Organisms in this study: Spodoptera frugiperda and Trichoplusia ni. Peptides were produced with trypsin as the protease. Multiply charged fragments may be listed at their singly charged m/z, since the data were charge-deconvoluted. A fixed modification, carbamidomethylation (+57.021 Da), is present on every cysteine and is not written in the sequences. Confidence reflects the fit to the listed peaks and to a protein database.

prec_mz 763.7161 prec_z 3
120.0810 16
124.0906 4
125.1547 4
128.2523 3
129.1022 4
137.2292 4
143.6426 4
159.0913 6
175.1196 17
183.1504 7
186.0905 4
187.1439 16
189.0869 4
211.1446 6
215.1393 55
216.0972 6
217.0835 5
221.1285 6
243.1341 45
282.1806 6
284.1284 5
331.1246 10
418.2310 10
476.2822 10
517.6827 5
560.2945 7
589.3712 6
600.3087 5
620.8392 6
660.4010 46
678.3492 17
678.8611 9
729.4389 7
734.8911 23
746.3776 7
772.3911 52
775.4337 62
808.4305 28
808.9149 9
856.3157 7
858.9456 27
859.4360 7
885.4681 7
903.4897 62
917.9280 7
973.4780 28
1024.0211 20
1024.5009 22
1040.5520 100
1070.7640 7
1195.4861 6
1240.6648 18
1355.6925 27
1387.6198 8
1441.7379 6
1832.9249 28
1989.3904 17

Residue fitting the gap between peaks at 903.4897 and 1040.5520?
Gap 137.0623: histidine (H), residue mass 137.0589.

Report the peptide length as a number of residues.
Residues: 20.

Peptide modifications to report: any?
Yes, list deamidation on N14.

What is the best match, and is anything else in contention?
IETNDTFLDSIHQN[Deamidated]AITSIR - high

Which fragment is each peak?
immonium F at 120.0810, y1 at 175.1196, internal-TS at 189.0869, a2 at 215.1393, internal-TN at 216.0972, internal-DT at 217.0835, b2 at 243.1341, internal-TND at 331.1246, y4 at 476.2822, y5 at 589.3712, y11²⁺ at 620.8392, y6 at 660.4010, y12²⁺ at 678.3492, y13²⁺ at 734.8911, y7 at 775.4337, y14²⁺ at 808.4305, y15²⁺ at 858.9456, y8-H2O at 885.4681, y8 at 903.4897, y17²⁺ at 973.4780, y18²⁺ at 1024.0211, y9 at 1040.5520, y11 at 1240.6648, y12 at 1355.6925